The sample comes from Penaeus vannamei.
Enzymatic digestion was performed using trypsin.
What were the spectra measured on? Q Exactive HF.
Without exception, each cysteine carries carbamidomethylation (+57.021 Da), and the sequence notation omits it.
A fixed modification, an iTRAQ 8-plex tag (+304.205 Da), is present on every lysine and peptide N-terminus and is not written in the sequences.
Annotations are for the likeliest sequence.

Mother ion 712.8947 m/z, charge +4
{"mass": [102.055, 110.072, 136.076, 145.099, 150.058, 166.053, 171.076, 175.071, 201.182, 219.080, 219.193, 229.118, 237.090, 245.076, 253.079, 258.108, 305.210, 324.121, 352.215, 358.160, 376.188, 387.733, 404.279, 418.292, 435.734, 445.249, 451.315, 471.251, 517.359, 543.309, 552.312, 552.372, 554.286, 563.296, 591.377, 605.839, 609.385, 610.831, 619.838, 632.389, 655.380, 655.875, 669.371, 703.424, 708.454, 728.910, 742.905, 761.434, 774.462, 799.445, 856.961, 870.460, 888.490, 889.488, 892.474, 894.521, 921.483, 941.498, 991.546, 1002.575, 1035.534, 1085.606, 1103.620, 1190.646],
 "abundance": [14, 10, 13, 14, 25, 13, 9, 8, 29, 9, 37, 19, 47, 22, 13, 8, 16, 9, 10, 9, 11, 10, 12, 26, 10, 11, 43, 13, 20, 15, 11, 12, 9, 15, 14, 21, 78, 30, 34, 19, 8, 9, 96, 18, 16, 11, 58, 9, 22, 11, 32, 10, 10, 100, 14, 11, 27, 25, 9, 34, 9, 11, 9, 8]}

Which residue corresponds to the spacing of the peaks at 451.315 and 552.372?
The step is 101.057; threonine (T) has residue mass 101.048 and matches it.

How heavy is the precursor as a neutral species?
M = (m/z − 1.00728) × 4 = 2847.550 Da.

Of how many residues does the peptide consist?
The peptide has 21 residues.

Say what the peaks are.
451.315 y1
552.372 y2
609.385 y3
708.454 y4
894.521 y6
404.279 b1
870.460 b5
435.734 b5 2+
941.498 b6
471.251 b6 2+
563.296 b8 2+
619.838 b9 2+
669.371 b10 2+
742.905 b11 2+
799.445 b12 2+
856.961 b13 2+
921.483 b14 2+
1035.534 b16 2+
591.377 y3-H2O
554.286 b8-H2O 2+
610.831 b9-H2O 2+
229.118 int(ID)
245.076 int(DE)
358.160 int(IDE)
376.188 int(FID)
102.055 imm(E)
110.072 imm(H)
305.210 tag ion

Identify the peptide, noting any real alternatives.
1) VAEEHAPSIVFIDEIDAVGTK | 0.99

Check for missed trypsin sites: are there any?
Zero.

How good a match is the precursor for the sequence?
That is an error of +0.6 ppm, since the calculated m/z is 712.8943.

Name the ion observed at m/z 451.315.
The annotation at m/z 451.315 is y1, which stands for the last residue (K), charge 1+.